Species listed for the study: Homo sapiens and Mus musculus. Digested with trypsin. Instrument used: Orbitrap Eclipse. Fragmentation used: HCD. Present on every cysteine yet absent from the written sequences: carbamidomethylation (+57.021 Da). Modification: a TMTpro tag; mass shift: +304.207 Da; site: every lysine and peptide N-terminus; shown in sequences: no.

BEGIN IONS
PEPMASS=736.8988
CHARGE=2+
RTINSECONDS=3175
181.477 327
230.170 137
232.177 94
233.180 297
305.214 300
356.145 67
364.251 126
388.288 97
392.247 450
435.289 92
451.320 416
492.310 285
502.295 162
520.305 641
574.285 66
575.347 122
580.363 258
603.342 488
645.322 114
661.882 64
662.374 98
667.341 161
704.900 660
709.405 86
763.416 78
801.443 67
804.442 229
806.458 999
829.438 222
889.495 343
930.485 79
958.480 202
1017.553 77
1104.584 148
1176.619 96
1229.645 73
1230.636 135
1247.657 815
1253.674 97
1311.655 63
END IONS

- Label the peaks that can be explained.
  y4 at 806.458; parent-CH4SO++ at 704.900; b2 at 520.305; b3-CH4SO at 603.342; b1 at 392.247; y1 at 451.320; y5-CH4SO at 889.495; cleaved tag at 305.214; a2 at 492.310; y2 at 580.363; b5-CH4SO at 829.438; b6-CH4SO at 958.480; b2-H2O at 502.295; b3 at 667.341; a1 at 364.251; y3 at 709.405; y6-CH4SO at 1017.553; internal PEE at 356.145

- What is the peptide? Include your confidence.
  SQM(+15.99)PEEK 0.99